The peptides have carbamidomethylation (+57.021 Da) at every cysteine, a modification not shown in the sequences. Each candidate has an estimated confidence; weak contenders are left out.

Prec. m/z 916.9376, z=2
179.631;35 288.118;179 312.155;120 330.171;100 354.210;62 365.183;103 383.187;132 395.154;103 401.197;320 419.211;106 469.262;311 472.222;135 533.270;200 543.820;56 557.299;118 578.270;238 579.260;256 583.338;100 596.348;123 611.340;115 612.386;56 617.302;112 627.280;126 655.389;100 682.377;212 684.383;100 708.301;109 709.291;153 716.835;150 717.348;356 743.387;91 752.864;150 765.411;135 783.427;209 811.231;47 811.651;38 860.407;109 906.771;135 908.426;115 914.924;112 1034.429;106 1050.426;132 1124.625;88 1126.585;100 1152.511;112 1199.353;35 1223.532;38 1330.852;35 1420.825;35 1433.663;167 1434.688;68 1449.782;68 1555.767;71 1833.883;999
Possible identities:
* LSEAPIATDQVEYHPY (confidence 0.99)
Mods: none
Theoretical neutral mass: 1831.8628 Da
Error: -1.2 ppm
Intensity explained: 30%
Cleavages seen: 8 of 15
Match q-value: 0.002
Matched peaks: 288.12 [SEA internal] | 312.16 [b3-H2O] | 330.17 [b3] | 383.19 [b4-H2O] | 401.20 [b4] | 579.26 [y4] | 611.34 [b6] | 682.38 [b7] | 708.30 [y5] | 716.84 [y12²⁺] | 765.41 [b8-H2O] | 783.43 [b8] | 860.41 [y15²⁺] | 908.43 [p-NH3²⁺]

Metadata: The sample derives from Caulobacter vibrioides NA1000. The sample: strain: NA1000; medium: PYE. Proteolytic enzyme: trypsin. The instrument used was timsTOF Pro.